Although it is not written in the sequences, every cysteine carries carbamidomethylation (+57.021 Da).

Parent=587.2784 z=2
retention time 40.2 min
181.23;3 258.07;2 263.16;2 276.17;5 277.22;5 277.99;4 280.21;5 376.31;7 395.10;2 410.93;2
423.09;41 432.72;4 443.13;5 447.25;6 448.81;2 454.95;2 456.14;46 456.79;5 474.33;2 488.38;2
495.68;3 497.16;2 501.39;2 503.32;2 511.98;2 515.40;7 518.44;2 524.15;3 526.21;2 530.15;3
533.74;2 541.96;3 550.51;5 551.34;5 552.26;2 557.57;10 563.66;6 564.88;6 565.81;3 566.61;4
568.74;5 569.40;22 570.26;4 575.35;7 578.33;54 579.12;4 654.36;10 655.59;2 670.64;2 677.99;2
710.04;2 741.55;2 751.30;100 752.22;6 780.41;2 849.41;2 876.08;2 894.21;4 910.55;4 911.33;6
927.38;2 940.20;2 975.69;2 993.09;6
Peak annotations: y1 (181.23), y2 (280.21), y3 (443.13), y4 (557.57), y5 (654.36), y6 (751.30), y6++ (376.31), y7 (911.33), y7++ (456.14), b3 (423.09), prec-H2O++ (578.33), y6 isotope (752.22)
Interpretation: FDCPPNYVR[Label:13C(6)]
Confidence in the match: 99%
PTMs: a heavy SILAC label on R9 | Monoisotopic mass: 1172.5380 Da | Mass error: +3.6 ppm | Matched intensity: 61% | Bond coverage: 7 of 8 | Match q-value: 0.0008

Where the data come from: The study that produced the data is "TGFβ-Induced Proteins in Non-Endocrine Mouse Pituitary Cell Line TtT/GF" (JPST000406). The sample derives from Mus musculus. TtT/GF cells SILAC-labelled (light Arg/Lys vs 13C6 Arg/Lys); vehicle (light) mixed with TGFβ or SB431542 (heavy) samples; proteins fractionated into about 24 fractions; LC-MS/MS on LTQ Orbitrap. Experimental condition: strain: TtT/GF; material: cultured cells; silac mix: vehicle (light) and SB431542 TGFβ receptor I inhibitor (heavy); fraction: fraction 11. The proteins were cleaved with trypsin. MS used: LTQ Orbitrap. Fragment m/z values are accurate only to about 0.5.